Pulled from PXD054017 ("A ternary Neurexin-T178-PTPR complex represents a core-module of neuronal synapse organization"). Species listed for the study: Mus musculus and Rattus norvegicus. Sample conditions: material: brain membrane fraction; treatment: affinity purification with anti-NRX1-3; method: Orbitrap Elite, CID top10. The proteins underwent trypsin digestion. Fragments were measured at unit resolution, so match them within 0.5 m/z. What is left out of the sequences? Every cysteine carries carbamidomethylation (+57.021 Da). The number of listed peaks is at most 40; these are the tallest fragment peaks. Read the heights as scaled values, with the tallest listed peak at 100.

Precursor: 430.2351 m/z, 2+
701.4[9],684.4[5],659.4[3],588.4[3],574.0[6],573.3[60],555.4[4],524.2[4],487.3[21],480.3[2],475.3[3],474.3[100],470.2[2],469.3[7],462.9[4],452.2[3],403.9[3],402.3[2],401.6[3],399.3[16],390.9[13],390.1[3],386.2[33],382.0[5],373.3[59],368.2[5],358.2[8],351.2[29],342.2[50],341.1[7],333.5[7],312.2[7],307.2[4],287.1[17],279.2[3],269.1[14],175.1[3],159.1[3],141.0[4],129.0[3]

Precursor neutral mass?
Computed: 858.456 Da. Method: (m/z − 1.00728) × 2.

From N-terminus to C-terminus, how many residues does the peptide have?
Residue count: 8.

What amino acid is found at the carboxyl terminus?
R = arginine.

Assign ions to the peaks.
175.1 y1, 373.3 y3, 474.3 y4, 573.3 y5, 701.4 y6, 351.2 y6^2, 159.1 b2, 287.1 b3, 386.2 b4, 487.3 b5, 555.4 y5-H2O, 684.4 y6-NH3, 342.2 y6-H2O^2, 141.0 b2-H2O, 269.1 b3-H2O, 368.2 b4-H2O, 469.3 b5-H2O, 358.2 a4, 475.3 y4 isotope

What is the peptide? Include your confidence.
GTQVTPTR
Match probability: 99%

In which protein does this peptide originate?
XK-related protein 6 (Xkr6, E9Q6C8, Mus musculus), residues 535 to 542 (shared; other genes: 2).